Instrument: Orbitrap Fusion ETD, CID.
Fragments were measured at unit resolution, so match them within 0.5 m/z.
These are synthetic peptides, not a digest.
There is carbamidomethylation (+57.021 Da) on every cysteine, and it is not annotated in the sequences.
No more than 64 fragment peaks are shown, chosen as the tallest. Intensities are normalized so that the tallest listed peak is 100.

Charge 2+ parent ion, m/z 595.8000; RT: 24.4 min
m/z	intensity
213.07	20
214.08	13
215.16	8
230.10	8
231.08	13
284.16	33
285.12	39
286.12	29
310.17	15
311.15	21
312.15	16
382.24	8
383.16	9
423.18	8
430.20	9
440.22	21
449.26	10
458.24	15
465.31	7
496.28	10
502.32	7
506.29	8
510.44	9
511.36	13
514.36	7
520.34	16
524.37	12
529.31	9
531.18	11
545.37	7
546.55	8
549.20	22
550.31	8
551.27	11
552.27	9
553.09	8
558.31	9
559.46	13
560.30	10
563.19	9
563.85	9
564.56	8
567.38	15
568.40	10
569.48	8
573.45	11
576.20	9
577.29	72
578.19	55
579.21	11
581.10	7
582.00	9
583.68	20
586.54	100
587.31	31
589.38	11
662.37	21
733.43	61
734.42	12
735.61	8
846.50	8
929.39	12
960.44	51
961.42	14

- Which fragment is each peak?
  213.07: b2-H2O, 231.08: b2, 430.20: a5, 440.22: b5-H2O, 458.24: b5, 529.31: b6, 545.37: y11^2, 549.20: y5, 550.31: y5 13C, 586.54: precursor-H2O^2, 662.37: y6, 733.43: y7, 734.42: y7 13C, 846.50: y8, 960.44: y10, 961.42: y10 13C

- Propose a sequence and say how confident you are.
  TEGGIALDETGK
Confidence: high, 99%

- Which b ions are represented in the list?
  b2, b5 and b6.

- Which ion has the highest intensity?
  m/z 586.54 represents precursor-H2O^2, namely the whole peptide after loss of water.